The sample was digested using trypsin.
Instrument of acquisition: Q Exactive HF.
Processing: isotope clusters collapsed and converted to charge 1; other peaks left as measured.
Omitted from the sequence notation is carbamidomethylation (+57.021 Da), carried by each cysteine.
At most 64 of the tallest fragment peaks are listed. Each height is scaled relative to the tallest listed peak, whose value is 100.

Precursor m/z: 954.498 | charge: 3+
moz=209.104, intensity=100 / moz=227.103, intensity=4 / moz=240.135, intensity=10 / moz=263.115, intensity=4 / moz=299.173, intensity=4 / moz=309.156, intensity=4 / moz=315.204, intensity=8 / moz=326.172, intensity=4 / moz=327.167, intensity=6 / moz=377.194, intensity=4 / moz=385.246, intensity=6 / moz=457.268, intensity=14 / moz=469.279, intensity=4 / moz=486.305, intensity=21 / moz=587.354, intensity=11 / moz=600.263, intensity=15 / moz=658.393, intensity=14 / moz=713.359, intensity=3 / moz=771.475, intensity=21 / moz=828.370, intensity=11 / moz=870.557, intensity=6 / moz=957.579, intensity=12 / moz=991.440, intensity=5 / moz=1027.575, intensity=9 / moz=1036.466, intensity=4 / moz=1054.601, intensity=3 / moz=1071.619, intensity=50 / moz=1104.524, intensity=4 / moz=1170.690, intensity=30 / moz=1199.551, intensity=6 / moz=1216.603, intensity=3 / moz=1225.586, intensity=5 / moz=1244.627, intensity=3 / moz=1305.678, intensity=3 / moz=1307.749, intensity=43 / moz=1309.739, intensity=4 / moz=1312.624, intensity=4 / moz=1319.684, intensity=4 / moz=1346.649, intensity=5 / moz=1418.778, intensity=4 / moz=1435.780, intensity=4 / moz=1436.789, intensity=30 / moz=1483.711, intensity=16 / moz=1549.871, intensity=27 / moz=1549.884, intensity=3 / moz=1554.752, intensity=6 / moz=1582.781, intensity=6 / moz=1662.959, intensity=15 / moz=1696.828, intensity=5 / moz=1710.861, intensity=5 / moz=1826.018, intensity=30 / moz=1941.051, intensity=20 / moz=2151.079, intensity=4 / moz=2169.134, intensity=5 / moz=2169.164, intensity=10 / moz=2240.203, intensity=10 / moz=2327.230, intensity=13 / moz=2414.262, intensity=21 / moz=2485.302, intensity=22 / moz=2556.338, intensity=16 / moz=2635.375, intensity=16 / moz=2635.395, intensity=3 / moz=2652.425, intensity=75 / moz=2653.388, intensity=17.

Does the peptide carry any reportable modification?
No reportable modification.

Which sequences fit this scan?
AHPAASSADIDYLLEHVNSVLATPLTR
Confidence: near certain, 99%

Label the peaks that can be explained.
209.104 b2
240.135 int PAA
327.167 int PAAS
377.194 b4
385.246 int VLAT
469.279 y4-NH3
486.305 y4
587.354 y5
658.393 y6
713.359 b14^2
771.475 y7
957.579 y9
1027.575 y18^2
1036.466 b11
1054.601 y10-NH3
1071.619 y10
1170.690 y11
1307.749 y12
1312.624 b13
1418.778 y13-H2O
1436.789 y13
1549.871 y14
1554.752 b15
1662.959 y15
1826.018 y16
1941.051 y17
2169.164 y19
2240.203 y20
2327.230 y21
2414.262 y22
2485.302 y23
2556.338 y24
2635.375 y25-H2O
2653.388 y25

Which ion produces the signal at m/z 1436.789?
m/z 1436.789: y13, the last 13 residues (EHVNSVLATPLTR), charge 1+.

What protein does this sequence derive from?
Glycerol-3-phosphate dehydrogenase (glpD1, A0ABY3Z5Z3), residues 308 to 334.

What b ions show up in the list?
b2, b4, b11, b13, b14 and b15.

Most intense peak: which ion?
At m/z 209.104: b2, corresponding to the first 2 residues (AH), charge 1+.